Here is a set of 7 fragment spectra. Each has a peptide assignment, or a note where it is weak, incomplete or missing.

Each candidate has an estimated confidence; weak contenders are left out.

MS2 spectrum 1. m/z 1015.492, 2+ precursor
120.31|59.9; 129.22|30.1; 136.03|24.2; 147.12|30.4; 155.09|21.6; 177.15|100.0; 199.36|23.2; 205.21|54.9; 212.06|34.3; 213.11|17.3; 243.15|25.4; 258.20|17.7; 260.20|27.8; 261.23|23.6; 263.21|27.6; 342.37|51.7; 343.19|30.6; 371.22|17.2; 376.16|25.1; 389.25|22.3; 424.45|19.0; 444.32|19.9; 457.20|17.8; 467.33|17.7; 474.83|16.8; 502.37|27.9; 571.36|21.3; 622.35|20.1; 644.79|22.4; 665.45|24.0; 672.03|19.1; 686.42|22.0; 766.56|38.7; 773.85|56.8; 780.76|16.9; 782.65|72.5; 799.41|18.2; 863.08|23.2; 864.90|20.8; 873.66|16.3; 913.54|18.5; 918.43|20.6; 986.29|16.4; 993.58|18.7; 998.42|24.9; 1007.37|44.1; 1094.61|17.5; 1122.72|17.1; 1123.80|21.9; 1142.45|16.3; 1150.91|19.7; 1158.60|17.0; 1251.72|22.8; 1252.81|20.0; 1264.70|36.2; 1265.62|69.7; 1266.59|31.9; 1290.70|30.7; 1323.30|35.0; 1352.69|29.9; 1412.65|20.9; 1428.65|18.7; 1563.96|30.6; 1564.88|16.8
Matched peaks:
ion	m/z
imm. F	120.31
y1-H2O	129.22
imm. Y	136.03
y1	147.12
a2	177.15
b2	205.21
y2-NH3	243.15
y2	260.20
y3-H2O	371.22
y3	389.25
b4	467.33
y4	502.37
y5	665.45
y6	766.56
y13++	782.65
y15++	913.54
y8	993.58
precursor-NH3++	1007.37
y9	1122.72
y10	1251.72
y10 iso1	1252.81
b11	1264.70
y11	1352.69
y13	1563.96
y13 iso1	1564.88
ID: GFFDPNTEENLTYLQ[Deamidated]LK
Certainty: very high, 98%
Share of listed intensity explained: 46%
Taxon: Homo sapiens
Order not fixed by the main ion series: G1-F2, F3-D4, P5-N6, N10-L11

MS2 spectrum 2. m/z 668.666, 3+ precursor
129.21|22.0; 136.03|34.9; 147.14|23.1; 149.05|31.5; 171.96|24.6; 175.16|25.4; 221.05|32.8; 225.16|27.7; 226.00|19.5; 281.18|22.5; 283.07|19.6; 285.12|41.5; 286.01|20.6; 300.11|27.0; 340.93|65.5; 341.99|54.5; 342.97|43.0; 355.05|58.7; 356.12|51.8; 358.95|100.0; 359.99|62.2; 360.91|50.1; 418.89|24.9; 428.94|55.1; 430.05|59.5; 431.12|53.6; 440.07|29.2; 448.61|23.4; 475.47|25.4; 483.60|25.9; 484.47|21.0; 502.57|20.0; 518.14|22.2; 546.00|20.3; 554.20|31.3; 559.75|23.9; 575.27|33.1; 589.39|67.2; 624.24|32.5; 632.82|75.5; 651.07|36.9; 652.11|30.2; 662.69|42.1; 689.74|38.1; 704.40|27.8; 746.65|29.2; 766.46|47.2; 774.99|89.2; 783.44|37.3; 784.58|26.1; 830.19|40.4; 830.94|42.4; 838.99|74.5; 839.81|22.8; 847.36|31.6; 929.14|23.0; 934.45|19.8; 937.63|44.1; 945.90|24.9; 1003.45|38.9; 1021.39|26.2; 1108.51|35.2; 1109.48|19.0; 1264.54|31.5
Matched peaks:
ion	m/z
y1	175.16
y2-H2O	285.12
a3	300.11
y9++	502.57
y4	518.14
y10++	546.00
y16+++	559.75
y5	575.27
y11++	589.39
y12++	632.82
b13++	651.07
precursor-H2O+++	662.69
y13++	689.74
y6	704.40
y14++	746.65
y15++	774.99
y16++	838.99
y18++	945.90
y9	1003.45
y12	1264.54
ID: LGR[Deamidated]QGNLSSSGNQEGSQKR
Certainty: moderate, 75%
Close rivals: LGRQ[Deamidated]GNLSSSGNQEGSQKR (very low, 10%); LGRQGN[Deamidated]LSSSGNQEGSQKR (very low, 10%)
Taxon: Homo sapiens

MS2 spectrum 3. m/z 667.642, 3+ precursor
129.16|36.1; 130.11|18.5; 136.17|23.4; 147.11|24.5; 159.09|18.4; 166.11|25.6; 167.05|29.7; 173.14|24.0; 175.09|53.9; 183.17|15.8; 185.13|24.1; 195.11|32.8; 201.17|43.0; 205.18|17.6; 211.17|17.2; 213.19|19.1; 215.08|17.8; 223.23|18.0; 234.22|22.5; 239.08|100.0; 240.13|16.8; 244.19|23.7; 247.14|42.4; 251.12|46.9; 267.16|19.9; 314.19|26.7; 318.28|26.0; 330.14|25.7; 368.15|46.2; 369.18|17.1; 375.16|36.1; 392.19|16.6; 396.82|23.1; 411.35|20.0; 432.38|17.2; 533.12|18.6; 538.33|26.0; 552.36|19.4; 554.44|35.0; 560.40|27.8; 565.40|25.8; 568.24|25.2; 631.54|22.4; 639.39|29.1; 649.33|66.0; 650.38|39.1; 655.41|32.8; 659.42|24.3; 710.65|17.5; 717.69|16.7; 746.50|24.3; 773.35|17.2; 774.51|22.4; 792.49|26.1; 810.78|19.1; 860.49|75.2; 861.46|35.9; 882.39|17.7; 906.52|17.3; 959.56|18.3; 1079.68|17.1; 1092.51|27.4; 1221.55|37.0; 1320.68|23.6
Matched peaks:
ion	m/z
imm. Y	136.17
y1	175.09
a2	211.17
b2	239.08
b3	368.15
y6++	396.82
y4	554.44
b5	568.24
y5	655.41
y12++	717.69
y6	792.49
y15++	882.39
y7	906.52
y9	1092.51
y10	1221.55
y11	1320.68
ID: THEAEIVEGENHTYCIR
Certainty: very high, 99%
Share of listed intensity explained: 29%
Taxon: Homo sapiens
Order not fixed by the main ion series: T1-H2, A4-E5, G9-E10, Y14-I16

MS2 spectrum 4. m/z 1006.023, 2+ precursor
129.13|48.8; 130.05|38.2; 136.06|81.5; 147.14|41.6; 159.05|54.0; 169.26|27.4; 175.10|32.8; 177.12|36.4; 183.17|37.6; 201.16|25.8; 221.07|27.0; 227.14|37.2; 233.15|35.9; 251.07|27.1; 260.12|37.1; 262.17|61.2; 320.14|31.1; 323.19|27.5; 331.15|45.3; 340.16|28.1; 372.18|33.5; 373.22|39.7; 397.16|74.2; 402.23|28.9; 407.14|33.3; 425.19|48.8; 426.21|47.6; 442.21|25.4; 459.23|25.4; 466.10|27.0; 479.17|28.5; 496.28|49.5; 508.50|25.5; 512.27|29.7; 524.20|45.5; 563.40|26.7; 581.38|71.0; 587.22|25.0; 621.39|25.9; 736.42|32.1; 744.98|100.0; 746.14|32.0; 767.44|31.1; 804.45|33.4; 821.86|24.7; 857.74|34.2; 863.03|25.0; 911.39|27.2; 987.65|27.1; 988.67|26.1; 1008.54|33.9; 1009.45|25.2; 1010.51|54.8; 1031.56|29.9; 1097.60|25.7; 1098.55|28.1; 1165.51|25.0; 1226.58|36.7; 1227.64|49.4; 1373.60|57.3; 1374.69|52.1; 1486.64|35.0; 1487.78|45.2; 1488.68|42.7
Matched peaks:
ion	m/z
y1-H2O	129.13
imm. Y	136.06
y1	147.14
a2	177.12
y2	260.12
b3	262.17
y3	331.15
b4-H2O	407.14
b4	425.19
b5	524.20
y5-H2O	563.40
y5	581.38
y7	767.44
y10	1097.60
y11	1226.58
y12	1373.60
y12 iso1	1374.69
y13	1486.64
ID: GFGYVLFENTDSVHLALK with an M+1 precursor
Certainty: very high, 99%
Share of listed intensity explained: 34%
Taxon: Homo sapiens
Order not fixed by the main ion series: G1-G3, N9-D11, S12-V13, H14-L15

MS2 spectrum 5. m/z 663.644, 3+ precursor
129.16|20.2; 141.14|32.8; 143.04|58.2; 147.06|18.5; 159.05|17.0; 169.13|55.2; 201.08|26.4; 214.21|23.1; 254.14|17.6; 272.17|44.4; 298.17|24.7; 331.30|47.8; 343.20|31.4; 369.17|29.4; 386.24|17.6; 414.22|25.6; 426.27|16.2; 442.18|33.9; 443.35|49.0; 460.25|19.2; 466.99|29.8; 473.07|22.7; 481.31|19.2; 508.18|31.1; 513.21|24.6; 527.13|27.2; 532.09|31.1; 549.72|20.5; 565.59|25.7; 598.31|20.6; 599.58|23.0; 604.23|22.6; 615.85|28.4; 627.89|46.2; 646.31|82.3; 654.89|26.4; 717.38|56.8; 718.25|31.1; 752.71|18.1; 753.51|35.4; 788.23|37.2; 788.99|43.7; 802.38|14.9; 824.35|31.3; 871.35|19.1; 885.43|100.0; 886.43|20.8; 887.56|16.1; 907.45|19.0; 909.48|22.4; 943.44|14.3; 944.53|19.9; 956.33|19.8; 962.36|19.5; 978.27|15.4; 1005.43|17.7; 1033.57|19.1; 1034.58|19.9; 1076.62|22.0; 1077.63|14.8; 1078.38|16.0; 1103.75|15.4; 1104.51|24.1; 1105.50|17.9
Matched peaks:
ion	m/z
y1-H2O	129.16
b2	143.04
y1	147.06
b3-H2O	254.14
b3	272.17
y3	331.30
b4	343.20
a5	386.24
b5	414.22
y9++	443.35
y4	460.25
b12-H2O++	508.18
b15-H2O++	627.89
y6	646.31
y7	717.38
y7 iso1	718.25
y17++ or y8	788.23
y18++	824.35
y9	885.43
y9 iso1	886.43
b11	962.36
b12	1033.57
b13	1104.51
b13 iso1	1105.50
ID: AAEAAAAPAESAAPAAGEEPSK and a sodium ion in place of a proton (+21.982 Da), position not fixed by the fragments
Certainty: high, 90%
Taxon: Homo sapiens

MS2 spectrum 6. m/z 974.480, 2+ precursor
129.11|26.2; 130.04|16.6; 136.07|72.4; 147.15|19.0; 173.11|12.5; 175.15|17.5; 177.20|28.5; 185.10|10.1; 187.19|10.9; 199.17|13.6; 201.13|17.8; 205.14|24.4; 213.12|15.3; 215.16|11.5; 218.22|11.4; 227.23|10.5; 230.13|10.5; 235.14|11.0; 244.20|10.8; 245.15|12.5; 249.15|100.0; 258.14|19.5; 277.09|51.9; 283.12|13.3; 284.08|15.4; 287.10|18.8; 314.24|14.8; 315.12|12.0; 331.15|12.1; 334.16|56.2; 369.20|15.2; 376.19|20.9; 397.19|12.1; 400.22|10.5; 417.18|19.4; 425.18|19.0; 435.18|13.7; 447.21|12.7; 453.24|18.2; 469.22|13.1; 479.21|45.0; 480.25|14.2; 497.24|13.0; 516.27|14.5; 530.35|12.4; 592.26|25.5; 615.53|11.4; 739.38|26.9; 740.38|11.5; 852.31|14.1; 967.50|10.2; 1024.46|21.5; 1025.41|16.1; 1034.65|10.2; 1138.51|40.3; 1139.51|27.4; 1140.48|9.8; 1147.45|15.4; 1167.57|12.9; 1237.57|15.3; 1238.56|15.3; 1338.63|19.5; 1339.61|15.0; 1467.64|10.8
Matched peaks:
ion	m/z
y1-H2O	129.11
y1	147.15
a2	249.15
y2-NH3	258.14
b2	277.09
b3	334.16
y3	376.19
a4	453.24
y4	479.21
y4 iso1	480.25
y5 or b5-H2O	592.26
y6	739.38
y6 iso1	740.38
y7	852.31
y8	967.50
y9	1024.46
y9 iso1	1025.41
y10	1138.51
y10 iso1	1139.51
y11	1237.57
y12 or b12-H2O	1338.63
y13	1467.64
ID: YIGFETVNGDIFICTQK
Certainty: very high, 99%
Share of listed intensity explained: 48%
Taxon: Homo sapiens
Order not fixed by the main ion series: Y1-I2, E5-T6, F12-I13, T15-Q16

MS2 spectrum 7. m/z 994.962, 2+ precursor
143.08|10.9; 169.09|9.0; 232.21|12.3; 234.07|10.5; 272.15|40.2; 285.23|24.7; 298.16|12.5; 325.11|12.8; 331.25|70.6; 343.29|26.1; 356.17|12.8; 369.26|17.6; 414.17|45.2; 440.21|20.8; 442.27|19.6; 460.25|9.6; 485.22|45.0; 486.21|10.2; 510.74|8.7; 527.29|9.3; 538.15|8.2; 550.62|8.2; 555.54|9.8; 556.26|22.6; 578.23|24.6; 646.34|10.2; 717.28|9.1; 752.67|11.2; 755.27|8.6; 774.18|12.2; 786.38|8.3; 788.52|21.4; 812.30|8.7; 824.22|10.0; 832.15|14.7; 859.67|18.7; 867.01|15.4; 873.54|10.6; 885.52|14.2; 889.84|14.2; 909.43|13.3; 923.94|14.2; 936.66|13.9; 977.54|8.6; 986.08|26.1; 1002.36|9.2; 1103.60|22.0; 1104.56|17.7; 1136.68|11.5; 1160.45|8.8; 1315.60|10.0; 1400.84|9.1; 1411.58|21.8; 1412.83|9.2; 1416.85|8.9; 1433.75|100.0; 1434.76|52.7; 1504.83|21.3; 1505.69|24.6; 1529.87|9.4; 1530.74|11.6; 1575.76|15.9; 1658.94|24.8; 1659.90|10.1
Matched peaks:
ion	m/z
b2	143.08
y2	234.07
b3	272.15
b4-H2O	325.11
y3	331.25
b4	343.29
b5	414.17
y4-H2O	442.27
y4	460.25
b6	485.22
b6 iso1	486.21
b7-H2O	538.15
b7	556.26
y6	646.34
y7	717.28
y8	788.52
y18++	824.22
y19++	859.67
y9	885.52
y20++	923.94
precursor-H2O++	986.08
b17	1400.84
y15	1433.75
y15 iso1	1434.76
y16	1504.83
y16 iso1	1505.69
b18	1529.87
y17	1575.76
b19	1658.94
b19 iso1	1659.90
ID: AAEAAAAPAESAAPAAGEEPSK with a sodium ion in place of a proton (+21.982 Da) (unlocalised)
Certainty: high, 90%
Taxon: Homo sapiens

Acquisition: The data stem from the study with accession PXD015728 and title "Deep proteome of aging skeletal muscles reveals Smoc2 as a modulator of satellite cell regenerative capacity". Species sampled: Homo sapiens. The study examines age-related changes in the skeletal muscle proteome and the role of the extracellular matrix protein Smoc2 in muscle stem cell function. Enzymatic digestion was performed using trypsin. Source instrument: Orbitrap Fusion Lumos. Fragments were measured at unit resolution, so match them within 0.5 m/z.